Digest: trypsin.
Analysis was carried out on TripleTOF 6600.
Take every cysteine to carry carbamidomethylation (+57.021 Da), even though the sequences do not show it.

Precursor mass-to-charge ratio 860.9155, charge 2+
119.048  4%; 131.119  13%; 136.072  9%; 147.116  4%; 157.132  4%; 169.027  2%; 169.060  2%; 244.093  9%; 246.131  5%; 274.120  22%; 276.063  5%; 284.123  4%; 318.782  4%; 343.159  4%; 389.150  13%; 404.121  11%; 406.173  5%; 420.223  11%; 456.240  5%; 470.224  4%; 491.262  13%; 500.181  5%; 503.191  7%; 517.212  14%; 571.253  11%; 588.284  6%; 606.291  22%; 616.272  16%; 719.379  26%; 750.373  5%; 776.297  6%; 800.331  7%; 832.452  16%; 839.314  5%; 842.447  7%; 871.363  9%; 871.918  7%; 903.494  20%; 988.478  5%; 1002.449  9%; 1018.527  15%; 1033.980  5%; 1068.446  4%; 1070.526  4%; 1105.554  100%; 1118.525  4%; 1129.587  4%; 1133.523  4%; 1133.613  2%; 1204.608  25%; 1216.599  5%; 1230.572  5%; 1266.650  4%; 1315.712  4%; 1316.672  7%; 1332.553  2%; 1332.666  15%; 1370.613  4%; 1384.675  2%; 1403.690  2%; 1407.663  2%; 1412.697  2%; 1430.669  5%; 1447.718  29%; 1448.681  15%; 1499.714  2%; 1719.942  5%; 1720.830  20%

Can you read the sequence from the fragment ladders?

Precursor m/z 860.9155, charge 2+, neutral mass 1719.816 Da.

y fragments, read from the C-terminus, starting with one water and one proton (19.018):
y? 420.223: +401.205 = an unresolved gap
y? 491.262: +71.039 = A
y? 606.291: +115.029 = D
y? 719.379: +113.088 = L/I
y? 832.452: +113.073 = L/I
y? 903.494: +71.042 = A
y? 1018.527: +115.033 = D
y? 1105.554: +87.027 = S
y? 1204.608: +99.054 = V
y? 1332.666: +128.058 = Q
From the last y ion up to MH+: 388.16 = an unresolved gap

b series, N-terminal end first, starting from the mass of a proton (1.007):
b2 274.120: +273.113 = a gap (could be C(+57.02) + L/I, or S + W, in either order)
b3 389.150: +115.030 = D
b4 517.212: +128.062 = Q
b5 616.272: +99.060 = V
b? 1002.449: +386.177 = an unresolved gap
b? 1230.572: +228.123 = a gap (could be D + L/I, or E + V, in either order)

These singly charged ions give only part of the sequence: <273.113>DQVSDALLDA<401.205>. L = Leu or Ile.

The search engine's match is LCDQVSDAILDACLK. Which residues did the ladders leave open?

Gap 273.113 -> LC(cam) (273.115)
Gap 401.205 -> C(cam)LK (401.210)
Whole peptide: calculated 1719.817 Da, measured 1719.816.

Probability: 0.99
Fragment ions: y3 +CLK = 420.22 | y4 +A = 491.26 | y5 +D = 606.29 | y6 +L = 719.38 | y7 +I = 832.45 | y8 +A = 903.49 | y9 +D = 1018.53 | y10 +S = 1105.55 | y11 +V = 1204.61 | y12 +Q = 1332.67 | y13 +D = 1447.72 | b2 +LC = 274.12 | b3 +D = 389.15 | b4 +Q = 517.21 | b5 +V = 616.27 | b9 = 1002.45 | b11 +LD = 1230.57 | y5-H2O = 588.28 | y13-NH3 = 1430.67 | b4-NH3 = 500.18 | b7-H2O = 800.33 | b8-H2O = 871.36 | a2 = 246.13 | parent = 1720.83 | internal DQ = 244.09 | internal CD = 276.06 | internal DQV = 343.16 | internal CDQ = 404.12 | internal CDQV = 503.19